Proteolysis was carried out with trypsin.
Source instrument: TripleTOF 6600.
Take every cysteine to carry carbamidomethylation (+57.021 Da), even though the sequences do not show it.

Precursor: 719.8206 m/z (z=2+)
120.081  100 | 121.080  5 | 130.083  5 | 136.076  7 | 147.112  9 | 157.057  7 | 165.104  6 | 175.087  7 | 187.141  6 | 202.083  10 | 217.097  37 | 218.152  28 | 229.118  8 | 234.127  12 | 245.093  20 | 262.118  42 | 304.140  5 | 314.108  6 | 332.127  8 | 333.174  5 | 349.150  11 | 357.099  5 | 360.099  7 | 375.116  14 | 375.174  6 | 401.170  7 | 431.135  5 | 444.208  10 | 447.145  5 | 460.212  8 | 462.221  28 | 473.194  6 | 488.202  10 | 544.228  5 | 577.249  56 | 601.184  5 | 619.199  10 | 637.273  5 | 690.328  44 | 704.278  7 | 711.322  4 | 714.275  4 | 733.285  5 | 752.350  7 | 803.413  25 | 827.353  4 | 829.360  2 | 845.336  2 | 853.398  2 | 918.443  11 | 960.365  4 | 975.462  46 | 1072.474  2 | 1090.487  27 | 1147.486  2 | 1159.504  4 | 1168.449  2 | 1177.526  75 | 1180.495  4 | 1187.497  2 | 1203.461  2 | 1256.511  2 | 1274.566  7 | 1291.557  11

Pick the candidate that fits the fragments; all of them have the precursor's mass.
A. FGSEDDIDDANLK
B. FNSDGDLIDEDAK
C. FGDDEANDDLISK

Answer: B (FNSDGDLIDEDAK).

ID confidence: confident
Peak identities:
y1 147.112
y2 218.152
y3 333.174
y4 462.221
y5 577.249
y6 690.328
y7 803.413
y8 918.443
y9 975.462
y10 1090.487
y11 1177.526
y12 1291.557
b2 262.118
b3 349.150
y4-H2O 444.208
y10-H2O 1072.474
y11-H2O 1159.504
y12-H2O++ 637.273
b2-NH3 245.093
b3-NH3 332.127
b4-NH3 447.145
b6-NH3 619.199
b11-H2O 1203.461
a2 234.127
int(NS) 202.083
int(DL) 229.118
int(SDGD) 375.116
F immonium 120.081